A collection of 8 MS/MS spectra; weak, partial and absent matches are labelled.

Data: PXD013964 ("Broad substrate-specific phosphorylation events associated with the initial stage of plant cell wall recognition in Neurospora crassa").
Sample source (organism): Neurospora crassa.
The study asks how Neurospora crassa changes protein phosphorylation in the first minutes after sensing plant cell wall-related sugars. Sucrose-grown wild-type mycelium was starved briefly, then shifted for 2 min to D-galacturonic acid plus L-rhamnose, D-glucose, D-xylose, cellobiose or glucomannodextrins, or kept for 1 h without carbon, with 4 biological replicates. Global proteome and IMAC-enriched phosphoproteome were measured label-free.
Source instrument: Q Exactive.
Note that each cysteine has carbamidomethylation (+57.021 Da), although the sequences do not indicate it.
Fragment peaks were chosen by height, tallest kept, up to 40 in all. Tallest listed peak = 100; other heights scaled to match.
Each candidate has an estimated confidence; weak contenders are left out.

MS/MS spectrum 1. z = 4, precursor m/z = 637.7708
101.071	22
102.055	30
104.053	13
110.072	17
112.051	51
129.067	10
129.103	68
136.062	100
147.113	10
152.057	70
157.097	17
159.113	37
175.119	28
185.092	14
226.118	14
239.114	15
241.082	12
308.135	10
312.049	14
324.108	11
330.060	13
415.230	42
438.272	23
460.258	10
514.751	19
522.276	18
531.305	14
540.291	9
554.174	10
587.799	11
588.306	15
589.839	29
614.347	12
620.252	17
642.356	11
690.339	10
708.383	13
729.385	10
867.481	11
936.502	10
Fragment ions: none
Proposed sequence: no peptide assigned
Precursor neutral mass: 2547.054 Da

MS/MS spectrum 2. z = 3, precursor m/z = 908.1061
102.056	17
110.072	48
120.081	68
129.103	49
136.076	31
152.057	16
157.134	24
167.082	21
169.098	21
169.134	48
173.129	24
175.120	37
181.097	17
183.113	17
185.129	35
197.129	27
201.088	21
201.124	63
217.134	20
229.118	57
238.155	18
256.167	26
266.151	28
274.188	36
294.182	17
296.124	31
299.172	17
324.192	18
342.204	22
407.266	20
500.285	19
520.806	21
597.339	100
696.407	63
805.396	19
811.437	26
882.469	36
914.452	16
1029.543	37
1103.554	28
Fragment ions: none
Proposed sequence: no peptide assigned
Precursor neutral mass: 2721.296 Da

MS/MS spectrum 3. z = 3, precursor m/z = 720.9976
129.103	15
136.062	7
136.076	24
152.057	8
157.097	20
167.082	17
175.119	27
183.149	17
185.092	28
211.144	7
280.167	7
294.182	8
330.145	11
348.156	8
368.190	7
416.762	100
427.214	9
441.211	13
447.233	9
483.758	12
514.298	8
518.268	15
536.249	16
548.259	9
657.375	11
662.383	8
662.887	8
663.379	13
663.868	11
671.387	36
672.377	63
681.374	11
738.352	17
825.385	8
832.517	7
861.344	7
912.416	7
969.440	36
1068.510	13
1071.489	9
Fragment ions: y1 = 175.12, y4 = 447.23, y5 = 518.27, y7 = 738.35, y8 = 825.39, y9 = 912.42, y10 = 969.44, y11 = 1068.51, b2 = 185.09, b3 = 348.16, b2-H2O = 167.08, b3-H2O = 330.15, a2 = 157.10, int. PAAQ = 368.19, Y immonium = 136.08
Proposed sequence: PSYPAAQS[Phospho]PIVGSSGYAANSR via the M+1 peak, high, 99%
Precursor neutral mass: 2159.971 Da (M+1 peak)

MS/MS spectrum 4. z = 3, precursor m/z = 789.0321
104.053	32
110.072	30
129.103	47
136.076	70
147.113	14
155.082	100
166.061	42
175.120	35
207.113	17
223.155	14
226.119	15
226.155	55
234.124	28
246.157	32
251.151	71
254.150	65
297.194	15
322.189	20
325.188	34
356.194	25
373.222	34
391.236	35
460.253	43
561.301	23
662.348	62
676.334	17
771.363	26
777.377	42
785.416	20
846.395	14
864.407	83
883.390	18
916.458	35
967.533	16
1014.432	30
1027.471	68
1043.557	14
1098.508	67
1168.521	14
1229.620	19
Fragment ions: y1 = 175.12, y3 = 373.22, y4 = 460.25, y5 = 561.30, y6 = 662.35, y7 = 777.38, y8 = 864.41, y9 = 1027.47, y10 = 1098.51, y13^2 = 676.33, b9 = 883.39, b10 = 1014.43, b12 = 1168.52, y3-NH3 = 356.19, y8-H2O = 846.40, b9-H3PO4 = 785.42, b10-H3PO4 = 916.46, int. PG = 155.08, int. PGV = 254.15, int. PGVA = 325.19, M immonium = 104.05, Y immonium = 136.08
Proposed sequence: KAS[Phospho]TTISGGMPGVAYSDTTSPTR, very low, 35%; else KASTTIS[Phospho]GGMPGVAYSDTTSPTR, very low, 25%; else KASTT[Phospho]ISGGMPGVAYSDTTSPTR, very low, 20%; else KAST[Phospho]TISGGMPGVAYSDTTSPTR, very low, 15%
The site of the modification is ambiguous.
Precursor neutral mass: 2364.074 Da

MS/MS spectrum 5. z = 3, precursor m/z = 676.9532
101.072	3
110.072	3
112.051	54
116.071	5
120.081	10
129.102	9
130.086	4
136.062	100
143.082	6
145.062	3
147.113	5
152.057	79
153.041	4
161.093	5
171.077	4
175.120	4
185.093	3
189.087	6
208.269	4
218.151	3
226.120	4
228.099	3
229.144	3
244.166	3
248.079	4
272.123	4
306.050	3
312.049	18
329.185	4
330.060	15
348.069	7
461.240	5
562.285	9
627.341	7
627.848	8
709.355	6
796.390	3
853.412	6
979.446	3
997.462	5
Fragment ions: y1 = 147.11, y2 = 218.15, y4 = 461.24, y5 = 562.29, y6 = 709.36, y7 = 796.39, y8 = 853.41, y10 = 997.46, b2 = 189.09, y1-H2O = 129.10, y1-NH3 = 130.09, y3-NH3 = 329.19, y10-H2O = 979.45, b2-H2O = 171.08, b3-H2O = 272.12, a2 = 161.09, Q immonium = 101.07, F immonium = 120.08
Proposed sequence: STTTGS[Phospho]TSGTAGSGSFTDQAK, very low, 20%; else STTTGSTS[Phospho]GTAGSGSFTDQAK, very low, 15%; else STT[Phospho]TGSTSGTAGSGSFTDQAK, very low, 10%; else STTTGSTSGT[Phospho]AGSGSFTDQAK, very low, 10%; else another sequence or form, low, 45%
The site of the modification is ambiguous.
Precursor neutral mass: 2027.838 Da

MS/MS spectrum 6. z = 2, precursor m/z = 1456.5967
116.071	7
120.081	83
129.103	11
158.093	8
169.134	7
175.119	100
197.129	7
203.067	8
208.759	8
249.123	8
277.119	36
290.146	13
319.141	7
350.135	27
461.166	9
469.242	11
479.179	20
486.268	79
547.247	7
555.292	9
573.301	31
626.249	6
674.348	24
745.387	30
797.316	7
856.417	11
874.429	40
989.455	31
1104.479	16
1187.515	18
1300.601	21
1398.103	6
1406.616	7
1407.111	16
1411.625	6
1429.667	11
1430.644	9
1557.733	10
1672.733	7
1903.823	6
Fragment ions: none
Proposed sequence: unidentified
Precursor neutral mass: 2911.179 Da

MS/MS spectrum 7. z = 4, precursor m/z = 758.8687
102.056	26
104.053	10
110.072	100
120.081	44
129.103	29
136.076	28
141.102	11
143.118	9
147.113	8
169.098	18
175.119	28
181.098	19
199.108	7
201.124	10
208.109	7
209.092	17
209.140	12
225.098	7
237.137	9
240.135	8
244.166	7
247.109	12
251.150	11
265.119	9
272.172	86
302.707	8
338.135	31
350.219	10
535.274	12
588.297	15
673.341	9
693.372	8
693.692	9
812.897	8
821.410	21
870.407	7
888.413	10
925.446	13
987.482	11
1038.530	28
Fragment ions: none
Proposed sequence: no peptide assigned
Precursor neutral mass: 3031.446 Da

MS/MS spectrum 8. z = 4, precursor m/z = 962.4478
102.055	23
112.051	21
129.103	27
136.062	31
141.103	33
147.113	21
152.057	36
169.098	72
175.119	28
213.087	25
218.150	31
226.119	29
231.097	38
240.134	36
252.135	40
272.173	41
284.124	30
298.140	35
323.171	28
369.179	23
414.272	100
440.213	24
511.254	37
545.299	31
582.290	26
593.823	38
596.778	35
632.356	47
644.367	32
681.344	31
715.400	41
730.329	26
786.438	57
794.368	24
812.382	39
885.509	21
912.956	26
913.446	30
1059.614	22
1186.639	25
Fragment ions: none
Proposed sequence: unknown
Precursor neutral mass: 3845.762 Da